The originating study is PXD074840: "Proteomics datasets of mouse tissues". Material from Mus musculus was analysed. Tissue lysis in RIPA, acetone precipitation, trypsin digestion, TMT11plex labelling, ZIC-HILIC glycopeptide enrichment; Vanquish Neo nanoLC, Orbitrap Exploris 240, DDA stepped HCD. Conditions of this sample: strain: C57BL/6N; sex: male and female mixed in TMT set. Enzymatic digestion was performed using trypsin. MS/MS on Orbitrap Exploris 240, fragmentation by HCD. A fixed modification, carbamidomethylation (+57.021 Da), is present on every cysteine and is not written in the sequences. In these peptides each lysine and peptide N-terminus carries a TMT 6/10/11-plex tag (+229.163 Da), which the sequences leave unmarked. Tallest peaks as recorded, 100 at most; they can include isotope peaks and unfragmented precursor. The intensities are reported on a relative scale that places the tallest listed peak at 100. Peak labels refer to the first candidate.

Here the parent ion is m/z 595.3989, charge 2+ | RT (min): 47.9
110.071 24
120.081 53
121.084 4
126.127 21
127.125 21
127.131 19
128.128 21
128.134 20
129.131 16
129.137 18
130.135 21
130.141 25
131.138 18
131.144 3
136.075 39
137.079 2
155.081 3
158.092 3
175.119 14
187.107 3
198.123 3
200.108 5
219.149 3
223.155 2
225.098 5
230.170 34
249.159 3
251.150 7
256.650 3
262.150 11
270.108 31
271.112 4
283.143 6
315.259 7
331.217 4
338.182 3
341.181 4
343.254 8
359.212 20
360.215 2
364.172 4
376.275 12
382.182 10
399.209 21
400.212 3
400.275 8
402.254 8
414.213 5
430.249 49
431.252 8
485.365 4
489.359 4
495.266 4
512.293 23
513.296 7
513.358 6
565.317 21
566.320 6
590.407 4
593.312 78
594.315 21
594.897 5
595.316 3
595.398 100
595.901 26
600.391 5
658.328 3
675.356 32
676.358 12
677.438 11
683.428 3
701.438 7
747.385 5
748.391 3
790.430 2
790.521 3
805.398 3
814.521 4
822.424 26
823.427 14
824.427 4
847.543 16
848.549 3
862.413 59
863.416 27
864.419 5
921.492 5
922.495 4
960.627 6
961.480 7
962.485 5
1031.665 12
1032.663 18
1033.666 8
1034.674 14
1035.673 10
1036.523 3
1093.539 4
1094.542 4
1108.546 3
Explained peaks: 376.275 y1 +K; 489.359 y2 +I; 590.407 y3 +T; 677.438 y4 +S; 790.521 y5 +I; 847.543 y6 +G; 343.254 b1 +L; 400.275 b2 +G; 513.358 b3 +I; 600.391 b4 +S; 701.438 b5 +T; 814.521 b6 +I; 683.428 b5-18; 315.259 a1; 485.365 a3; 595.398 parent^2+; 230.170 whole tag; 126.127 reporter; 127.125 reporter; 127.131 reporter; 128.128 reporter; 128.134 reporter; 129.131 reporter; 129.137 reporter; 130.135 reporter; 130.141 reporter; 131.138 reporter; 131.144 reporter; 595.901 parent^2+ M+1; 848.549 y6 M+1
Possible sequences:
  LGISTIK | strong, 90%
Mods: only the fixed ones; Molecular formula: C49[13C]8H102N10[15N]2O14; Protein's organism: Mus musculus; Observed mass: 1188.783 Da; Residues whose order the peaks leave open: none